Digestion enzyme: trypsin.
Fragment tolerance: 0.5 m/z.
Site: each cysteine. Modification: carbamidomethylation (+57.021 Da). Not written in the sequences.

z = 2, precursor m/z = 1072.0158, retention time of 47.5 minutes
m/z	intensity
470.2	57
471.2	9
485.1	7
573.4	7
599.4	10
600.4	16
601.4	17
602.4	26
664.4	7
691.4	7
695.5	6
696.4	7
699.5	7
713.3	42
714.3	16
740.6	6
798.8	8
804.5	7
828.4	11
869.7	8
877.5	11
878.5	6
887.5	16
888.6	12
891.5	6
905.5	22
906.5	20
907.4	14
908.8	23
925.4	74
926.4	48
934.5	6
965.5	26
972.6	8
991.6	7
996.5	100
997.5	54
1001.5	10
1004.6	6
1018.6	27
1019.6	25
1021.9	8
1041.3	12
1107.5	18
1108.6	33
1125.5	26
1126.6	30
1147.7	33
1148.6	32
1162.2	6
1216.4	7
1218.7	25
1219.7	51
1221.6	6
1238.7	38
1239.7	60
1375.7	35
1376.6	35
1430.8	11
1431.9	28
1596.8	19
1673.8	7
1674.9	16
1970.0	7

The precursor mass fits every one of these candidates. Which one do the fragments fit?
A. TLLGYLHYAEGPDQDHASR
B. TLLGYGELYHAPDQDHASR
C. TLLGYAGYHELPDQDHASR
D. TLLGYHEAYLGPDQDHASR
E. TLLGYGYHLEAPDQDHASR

TLLGYGYHLEAPDQDHASR, candidate E. The b and y ions that match come to 11 for A, 13 for B, 11 for C, 11 for D and 17 for E.

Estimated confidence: 0.99
Fragment ions: 470.2: y4 | 713.3: y6 | 828.4: y7 | 925.4: y8 | 996.5: y9 | 1125.5: y10 | 1238.7: y11 | 1375.7: y12 | 798.8: y14++ | 908.8: y16++ | 1021.9: y18++ | 905.5: b8 | 1018.6: b9 | 1147.7: b10 | 1218.7: b11 | 1430.8: b13 | 1673.8: b15 | 695.5: y6-H2O | 696.4: y6-NH3 | 1107.5: y10-H2O | 1221.6: y11-NH3 | 887.5: b8-H2O | 1001.5: b9-NH3 | 740.6: a7 | 877.5: a8 | 471.2: y4 isotope | 714.3: y6 isotope | 926.4: y8 isotope | 997.5: y9 isotope | 1376.6: y12 isotope